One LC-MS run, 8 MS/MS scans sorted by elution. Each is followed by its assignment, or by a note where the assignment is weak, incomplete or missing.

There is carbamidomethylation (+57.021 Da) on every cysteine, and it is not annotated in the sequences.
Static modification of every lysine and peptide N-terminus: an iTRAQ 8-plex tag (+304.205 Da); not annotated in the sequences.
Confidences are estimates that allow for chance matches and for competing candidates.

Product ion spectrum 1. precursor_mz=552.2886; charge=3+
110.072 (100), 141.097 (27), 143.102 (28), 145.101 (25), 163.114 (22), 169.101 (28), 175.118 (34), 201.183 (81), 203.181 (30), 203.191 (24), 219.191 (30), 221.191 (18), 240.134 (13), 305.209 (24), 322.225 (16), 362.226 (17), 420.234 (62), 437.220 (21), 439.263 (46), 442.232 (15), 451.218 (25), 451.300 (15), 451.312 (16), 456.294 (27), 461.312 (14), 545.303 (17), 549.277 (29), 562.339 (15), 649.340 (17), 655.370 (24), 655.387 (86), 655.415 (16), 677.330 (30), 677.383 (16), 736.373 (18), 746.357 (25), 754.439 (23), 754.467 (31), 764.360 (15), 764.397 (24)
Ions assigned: y1+ 175.12, y4+ 456.29, y7+ 655.39, y8+ 754.47, b1+ 420.23, b2+ 549.28, b3+ 677.33, b4+ 764.36, b5++ 451.22, y4-NH3+ 439.26, y11-NH3++ 545.30, b4-H2O+ 746.36, a3+ 649.34, a4+ 736.37, internal AAP 240.13, Imm-H 110.07, cleaved tag 305.21
Proposed peptide: DEQSHVGAAPALR (near certain, 99%)

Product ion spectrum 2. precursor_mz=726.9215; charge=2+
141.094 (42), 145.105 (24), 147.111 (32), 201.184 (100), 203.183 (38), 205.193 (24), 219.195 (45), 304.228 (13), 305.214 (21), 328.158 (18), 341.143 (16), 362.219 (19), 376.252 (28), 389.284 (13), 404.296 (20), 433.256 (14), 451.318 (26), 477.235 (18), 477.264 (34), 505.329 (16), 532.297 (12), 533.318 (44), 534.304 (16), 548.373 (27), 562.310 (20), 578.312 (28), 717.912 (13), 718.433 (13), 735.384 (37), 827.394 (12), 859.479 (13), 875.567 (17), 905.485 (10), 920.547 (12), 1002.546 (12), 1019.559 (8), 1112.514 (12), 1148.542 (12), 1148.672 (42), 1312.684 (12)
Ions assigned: y1+ 451.32, y2+ 548.37, y6+ 920.55, b2+ 533.32, b4+ 735.38, b6+ 905.49, b7+ 1002.55, a2+ 505.33, p-H2O++ 717.91, cleaved tag 305.21
Proposed peptide: VESDLGPK (very likely, 95%)

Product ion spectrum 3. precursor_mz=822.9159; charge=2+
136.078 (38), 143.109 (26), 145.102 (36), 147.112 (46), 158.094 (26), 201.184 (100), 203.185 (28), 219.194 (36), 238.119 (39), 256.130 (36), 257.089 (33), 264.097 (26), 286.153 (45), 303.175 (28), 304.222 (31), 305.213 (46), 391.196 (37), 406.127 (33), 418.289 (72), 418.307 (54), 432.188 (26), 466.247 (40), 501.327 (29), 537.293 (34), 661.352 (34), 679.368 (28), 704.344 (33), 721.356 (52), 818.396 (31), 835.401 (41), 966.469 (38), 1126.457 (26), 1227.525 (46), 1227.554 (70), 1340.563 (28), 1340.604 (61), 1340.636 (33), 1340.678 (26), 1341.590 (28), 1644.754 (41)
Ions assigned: y2+ 303.18, y3+ 466.25, y6+ 721.36, y7+ 835.40, y9+ 1126.46, y10+ 1227.53, b1+ 418.29, b3+ 679.37, y1-NH3+ 158.09, y2-NH3+ 286.15, y6-NH3+ 704.34, b2-H2O+ 501.33, b3-H2O+ 661.35, Imm-Y 136.08
Proposed peptide: ITCMNPSAYQR (near certain, 99%)

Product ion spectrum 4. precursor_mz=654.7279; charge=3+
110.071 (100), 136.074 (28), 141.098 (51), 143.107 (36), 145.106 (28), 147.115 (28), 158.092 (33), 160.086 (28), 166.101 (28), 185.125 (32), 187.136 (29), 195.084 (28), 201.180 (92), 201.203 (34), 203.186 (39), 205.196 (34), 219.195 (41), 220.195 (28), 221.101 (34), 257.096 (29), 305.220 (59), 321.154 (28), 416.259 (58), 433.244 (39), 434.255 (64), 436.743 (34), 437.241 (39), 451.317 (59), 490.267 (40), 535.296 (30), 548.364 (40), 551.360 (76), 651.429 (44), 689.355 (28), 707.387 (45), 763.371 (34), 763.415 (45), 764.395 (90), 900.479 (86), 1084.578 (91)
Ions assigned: y1+ 451.32, y3+ 651.43, b1+ 434.26, b2+ 535.30, b4+ 707.39, b5+ 764.40, Imm-H 110.07
Proposed peptide: ETTAGHLALLVTK (near certain, 99%)

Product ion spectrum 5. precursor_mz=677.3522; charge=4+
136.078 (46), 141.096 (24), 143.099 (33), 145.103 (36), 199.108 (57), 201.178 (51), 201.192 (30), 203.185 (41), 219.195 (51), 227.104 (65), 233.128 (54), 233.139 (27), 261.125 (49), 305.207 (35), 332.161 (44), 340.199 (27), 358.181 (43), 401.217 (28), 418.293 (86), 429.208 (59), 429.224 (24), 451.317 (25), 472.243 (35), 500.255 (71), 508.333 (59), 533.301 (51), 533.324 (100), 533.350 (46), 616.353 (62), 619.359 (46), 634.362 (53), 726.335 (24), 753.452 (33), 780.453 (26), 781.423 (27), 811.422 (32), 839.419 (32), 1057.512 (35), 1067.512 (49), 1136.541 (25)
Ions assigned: y1+ 451.32, y2+ 508.33, b1+ 418.29, b2+ 533.32, b3+ 634.36, b4+ 781.42, y3-NH3+ 619.36, y18-NH3++ 1136.54, b3-H2O+ 616.35, b7-H2O+ 1067.51, internal PPYA 429.21, Imm-Y 136.08
Proposed peptide: LDTFCGSPPYAAPELFQGK (very likely, 90%)

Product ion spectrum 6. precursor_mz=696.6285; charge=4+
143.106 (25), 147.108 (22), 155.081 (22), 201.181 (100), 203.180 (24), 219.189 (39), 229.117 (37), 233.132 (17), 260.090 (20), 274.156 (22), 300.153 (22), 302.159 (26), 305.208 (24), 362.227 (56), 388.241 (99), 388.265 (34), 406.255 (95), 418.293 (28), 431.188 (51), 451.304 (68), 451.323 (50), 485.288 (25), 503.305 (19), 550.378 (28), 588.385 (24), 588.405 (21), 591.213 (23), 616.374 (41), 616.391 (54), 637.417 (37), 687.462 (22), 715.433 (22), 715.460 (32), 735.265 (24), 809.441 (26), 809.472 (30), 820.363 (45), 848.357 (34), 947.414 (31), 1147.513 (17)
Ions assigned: y1+ 451.32, y2+ 550.38, y3+ 637.42, y5+ 809.47, b1+ 406.26, b2+ 503.31, b3+ 616.39, b4+ 715.46, a3+ 588.41, a4+ 687.46, internal VEA 300.15, internal PGFE 431.19, cleaved tag 305.21
Proposed peptide: TPLVPGFECSGIVEALGDSVK (very likely, 90%)

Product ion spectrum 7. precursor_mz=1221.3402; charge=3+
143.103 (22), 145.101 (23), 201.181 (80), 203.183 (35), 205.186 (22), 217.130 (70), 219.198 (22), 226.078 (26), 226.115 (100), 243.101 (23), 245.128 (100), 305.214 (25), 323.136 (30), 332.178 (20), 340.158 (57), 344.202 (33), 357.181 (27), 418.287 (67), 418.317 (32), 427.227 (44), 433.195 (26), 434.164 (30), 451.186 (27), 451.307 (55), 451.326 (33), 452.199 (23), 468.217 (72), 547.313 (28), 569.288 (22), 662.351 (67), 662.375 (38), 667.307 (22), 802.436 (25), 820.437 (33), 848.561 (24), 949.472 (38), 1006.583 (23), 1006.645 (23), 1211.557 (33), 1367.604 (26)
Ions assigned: y1+ 451.33, y5+ 848.56, y7+ 1006.65, b3+ 662.38, b5+ 820.44, b6+ 949.47, b8+ 1211.56, b5-H2O+ 802.44, b10-H2O+ 1367.60, cleaved tag 305.21
Proposed peptide: LEDGTEFDSSLPQNQPFVFSLGTGQVIK (toss-up, 60%); else none of these (toss-up, 40%)

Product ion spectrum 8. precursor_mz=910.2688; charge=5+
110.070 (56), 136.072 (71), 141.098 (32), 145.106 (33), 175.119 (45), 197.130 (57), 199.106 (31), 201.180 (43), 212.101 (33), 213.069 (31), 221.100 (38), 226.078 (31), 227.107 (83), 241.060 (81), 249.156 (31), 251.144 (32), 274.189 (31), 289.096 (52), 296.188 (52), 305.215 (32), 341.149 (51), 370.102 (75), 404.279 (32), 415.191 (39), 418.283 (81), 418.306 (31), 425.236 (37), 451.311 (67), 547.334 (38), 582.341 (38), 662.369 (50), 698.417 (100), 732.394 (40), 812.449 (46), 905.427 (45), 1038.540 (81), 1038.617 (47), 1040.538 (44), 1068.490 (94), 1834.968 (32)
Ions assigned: y1+ 175.12, y2+ 274.19, y6+ 698.42, y7+ 812.45, y9+ 1038.54, b2+ 547.33, b3+ 662.37, internal PVVE 425.24, Imm-H 110.07
Proposed peptide: LEDEGGYFCQLYTEDTHHQIATLTVLVAPENPVVEVR (toss-up, 60%); else none of these (toss-up, 40%)

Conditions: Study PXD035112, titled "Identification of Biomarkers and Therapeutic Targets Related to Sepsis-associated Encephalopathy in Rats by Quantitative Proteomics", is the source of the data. Organism(s): Rattus norvegicus. The study looks for brain proteins altered in sepsis-associated encephalopathy in a rat model. Rats got cecal ligation and puncture (CLP) or sham surgery, whole brains were taken 24 h later, and pooled brain lysates from both groups were compared by isobaric-labelled quantitative proteomics. The sample: strain: Sprague-Dawley; material: whole brain tissue; time: 24 h after surgery; mixed groups: cecal ligation and puncture sepsis and sham surgery. Digestion enzyme: trypsin. Note that the instrument was TripleTOF 5600.